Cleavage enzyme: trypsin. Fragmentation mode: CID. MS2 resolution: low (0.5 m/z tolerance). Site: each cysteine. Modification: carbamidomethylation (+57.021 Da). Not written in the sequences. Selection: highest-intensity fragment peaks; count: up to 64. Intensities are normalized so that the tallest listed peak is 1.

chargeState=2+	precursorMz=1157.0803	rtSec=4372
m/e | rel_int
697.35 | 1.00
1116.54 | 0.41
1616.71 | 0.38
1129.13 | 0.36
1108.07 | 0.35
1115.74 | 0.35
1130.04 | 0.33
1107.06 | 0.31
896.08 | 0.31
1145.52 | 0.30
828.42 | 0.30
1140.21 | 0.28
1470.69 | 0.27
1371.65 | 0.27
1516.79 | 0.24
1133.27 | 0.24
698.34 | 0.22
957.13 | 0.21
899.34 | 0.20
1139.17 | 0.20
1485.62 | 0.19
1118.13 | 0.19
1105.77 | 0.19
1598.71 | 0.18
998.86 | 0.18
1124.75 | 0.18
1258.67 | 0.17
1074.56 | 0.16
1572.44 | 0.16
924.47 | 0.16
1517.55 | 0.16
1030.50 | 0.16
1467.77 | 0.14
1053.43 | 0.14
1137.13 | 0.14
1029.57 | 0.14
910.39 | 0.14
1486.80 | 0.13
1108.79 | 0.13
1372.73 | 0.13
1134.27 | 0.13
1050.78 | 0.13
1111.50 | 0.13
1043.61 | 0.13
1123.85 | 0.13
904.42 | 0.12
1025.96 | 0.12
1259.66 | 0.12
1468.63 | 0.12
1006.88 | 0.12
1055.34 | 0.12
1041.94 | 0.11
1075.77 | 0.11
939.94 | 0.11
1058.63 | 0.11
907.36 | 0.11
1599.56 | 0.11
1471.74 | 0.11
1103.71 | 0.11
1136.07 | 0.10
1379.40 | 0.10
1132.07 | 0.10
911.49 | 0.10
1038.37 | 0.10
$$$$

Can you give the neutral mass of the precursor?
The expression (m/z − 1.00728) × 2 evaluates to 2312.146 Da.

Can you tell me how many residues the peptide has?
21 residues.

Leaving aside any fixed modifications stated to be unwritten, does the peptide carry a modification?
No, there is none to report.

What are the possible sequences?
* ETSPQNSVVIIDMAMPSQPLR	very strong

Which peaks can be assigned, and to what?
- y(6)+, 697.35
- y(7)+, 828.42
- y(8)+, 899.34
- y(9)+, 1030.50
- y(10)+, 1145.52
- y(11)+, 1258.67
- y(12)+, 1371.65
- y(13)+, 1470.69
- y(19)++, 1041.94
- b(14)+, 1485.62
- b(15)+, 1616.71
- b(9)-H2O+, 924.47
- b(10)-NH3+, 1038.37
- b(15)-H2O+, 1598.71
- y(6)+ isotope, 698.34
- y(11)+ isotope, 1259.66
- y(12)+ isotope, 1372.73
- y(13)+ isotope, 1471.74
- b(14)+ isotope, 1486.80
- b(15)-H2O+ isotope, 1599.56

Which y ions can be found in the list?
y6, y7, y8, y9, y10, y11, y12, y13 and y19.

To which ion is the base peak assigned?
The m/z 697.35 peak is y(6)+, meaning the last 6 residues (PSQPLR), charge 1+.